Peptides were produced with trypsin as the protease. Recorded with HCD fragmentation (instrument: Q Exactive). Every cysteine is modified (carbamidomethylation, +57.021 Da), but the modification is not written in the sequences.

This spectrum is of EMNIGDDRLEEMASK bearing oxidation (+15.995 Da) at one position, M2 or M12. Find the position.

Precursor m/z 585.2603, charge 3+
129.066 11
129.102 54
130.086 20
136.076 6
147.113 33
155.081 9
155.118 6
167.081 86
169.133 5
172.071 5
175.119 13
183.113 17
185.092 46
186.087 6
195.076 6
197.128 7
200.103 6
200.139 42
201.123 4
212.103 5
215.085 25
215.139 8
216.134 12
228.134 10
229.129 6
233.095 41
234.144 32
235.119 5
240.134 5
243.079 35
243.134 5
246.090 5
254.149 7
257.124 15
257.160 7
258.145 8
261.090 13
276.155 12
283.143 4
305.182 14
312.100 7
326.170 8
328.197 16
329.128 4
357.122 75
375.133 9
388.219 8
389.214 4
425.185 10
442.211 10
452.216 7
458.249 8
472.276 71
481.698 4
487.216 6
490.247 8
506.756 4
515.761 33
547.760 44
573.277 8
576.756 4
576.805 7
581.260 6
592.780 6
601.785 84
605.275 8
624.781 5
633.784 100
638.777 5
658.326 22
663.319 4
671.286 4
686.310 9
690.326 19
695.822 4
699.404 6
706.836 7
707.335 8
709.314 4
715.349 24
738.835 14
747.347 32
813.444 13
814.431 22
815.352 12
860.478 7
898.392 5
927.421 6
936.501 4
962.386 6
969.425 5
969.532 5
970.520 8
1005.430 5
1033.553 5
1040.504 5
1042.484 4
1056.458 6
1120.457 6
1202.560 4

Fits M12, not M2: y9++ at 547.760, y11++ at 633.784 and y13++ at 747.347. Localized to M12: EMNIGDDRLEEM(+15.99)ASK.

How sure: high
Labelled peaks:
- 633.784: y11++
- 601.785: y11-CH4SO++
- 357.122: b3-H2O
- 129.102: y1-H2O
- 547.760: y9++
- 233.095: a2
- 243.079: b2-H2O
- 515.761: y9-CH4SO++
- 147.113: y1
- 234.144: y2
- 747.347: y13++
- 715.349: y13-CH4SO++
- 658.326: y12-CH4SO++
- 130.086: y1-NH3
- 690.326: y12++
- 305.182: y3
- 738.835: y13-NH3++
- 261.090: b2
- 216.134: y2-H2O
- 375.133: b3
- 458.249: y8-CH4SO++
- 388.219: y4-CH4SO
- 605.275: y10++
- 490.247: y8++
- 573.277: y10-CH4SO++
- 452.216: y4
- 581.260: y5
- 624.781: y11-H2O++
- 1202.560: y11-CH4SO